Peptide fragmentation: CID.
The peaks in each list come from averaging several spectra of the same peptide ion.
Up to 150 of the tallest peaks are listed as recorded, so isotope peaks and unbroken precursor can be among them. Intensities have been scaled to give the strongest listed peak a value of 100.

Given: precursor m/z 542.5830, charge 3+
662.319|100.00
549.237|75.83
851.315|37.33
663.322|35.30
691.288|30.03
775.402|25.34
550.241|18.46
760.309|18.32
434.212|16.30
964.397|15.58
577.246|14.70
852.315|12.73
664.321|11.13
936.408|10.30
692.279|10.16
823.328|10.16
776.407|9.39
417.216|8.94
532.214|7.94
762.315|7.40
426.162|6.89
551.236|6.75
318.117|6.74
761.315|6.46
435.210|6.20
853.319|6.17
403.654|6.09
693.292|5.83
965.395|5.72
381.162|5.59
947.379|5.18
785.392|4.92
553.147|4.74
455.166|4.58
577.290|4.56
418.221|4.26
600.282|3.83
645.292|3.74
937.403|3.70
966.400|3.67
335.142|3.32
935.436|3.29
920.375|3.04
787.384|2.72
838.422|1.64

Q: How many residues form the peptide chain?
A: Length: 12 residues.

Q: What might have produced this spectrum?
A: RPYC(+57.02)NC(+57.02)LIDVC(+57.02)R
How sure: 99%

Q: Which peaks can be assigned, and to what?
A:
* 318.117 = y(2)-NH3
* 335.142 = y(2)
* 417.216 = b(3)
* 418.221 = b(3) 13C
* 426.162 = b(6)(2+)
* 434.212 = y(3)
* 435.210 = y(3) 13C
* 532.214 = y(4)-NH3
* 549.237 = y(4)
* 550.241 = y(4) 13C
* 551.236 = y(4) 13C2
* 577.246 = b(4)
* 645.292 = y(5)-NH3
* 662.319 = y(5)
* 663.322 = y(5) 13C
* 664.321 = y(5) 13C2
* 691.288 = b(5)
* 775.402 = y(6)
* 776.407 = y(6) 13C
* 823.328 = a(6)
* 851.315 = b(6)
* 852.315 = b(6) 13C
* 853.319 = b(6) 13C2
* 935.436 = y(7)
* 936.408 = a(7)
* 937.403 = a(7) 13C
* 947.379 = b(7)-NH3
* 964.397 = b(7)
* 965.395 = b(7) 13C
* 966.400 = b(7) 13C2

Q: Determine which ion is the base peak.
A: The peak at m/z 662.319 is y(5): the last 5 residues (IDVCR), charge 1+.